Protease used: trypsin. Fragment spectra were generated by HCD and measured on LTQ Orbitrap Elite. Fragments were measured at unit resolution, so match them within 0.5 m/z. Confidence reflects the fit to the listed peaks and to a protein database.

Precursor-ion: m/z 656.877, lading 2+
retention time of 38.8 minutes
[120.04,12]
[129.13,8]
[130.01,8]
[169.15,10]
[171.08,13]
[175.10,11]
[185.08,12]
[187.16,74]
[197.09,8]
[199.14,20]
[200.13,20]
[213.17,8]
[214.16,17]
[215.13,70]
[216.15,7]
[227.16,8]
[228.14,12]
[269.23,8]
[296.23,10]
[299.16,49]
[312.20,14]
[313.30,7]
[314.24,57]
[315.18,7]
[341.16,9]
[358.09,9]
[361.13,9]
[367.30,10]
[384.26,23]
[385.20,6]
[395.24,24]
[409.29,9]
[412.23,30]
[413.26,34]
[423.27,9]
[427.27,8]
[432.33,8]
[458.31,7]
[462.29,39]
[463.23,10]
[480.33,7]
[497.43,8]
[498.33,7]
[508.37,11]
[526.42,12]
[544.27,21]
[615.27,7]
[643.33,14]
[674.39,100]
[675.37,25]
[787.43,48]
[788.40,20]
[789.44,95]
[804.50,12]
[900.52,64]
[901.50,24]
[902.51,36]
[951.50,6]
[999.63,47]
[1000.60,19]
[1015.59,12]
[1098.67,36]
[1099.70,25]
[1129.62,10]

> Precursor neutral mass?
A neutral mass of 1311.739 Da follows from (m/z − 1.00728) × 2.

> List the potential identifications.
TIVVLLPDTGER
Posterior probability: 99%

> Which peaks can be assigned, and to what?
175.10: y1, 187.16: a2, 197.09: b2-H2O, 215.13: b2, 296.23: b3-H2O, 314.24: b3, 361.13: y3, 395.24: b4-H2O, 413.26: b4, 462.29: y4, 463.23: y4 M+1, 508.37: b5-H2O, 526.42: b5, 674.39: y6, 675.37: y6 M+1, 787.43: y7, 788.40: y7 M+1, 900.52: y8, 901.50: y8 M+1, 999.63: y9, 1000.60: y9 M+1, 1098.67: y10, 1099.70: y10 M+1

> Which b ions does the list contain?
b2, b3, b4 and b5.

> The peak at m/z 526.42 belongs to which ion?
The ion b5 gives the peak at m/z 526.42; it corresponds to the first 5 residues (TIVVL), charge 1+.

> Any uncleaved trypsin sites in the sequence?
It has none.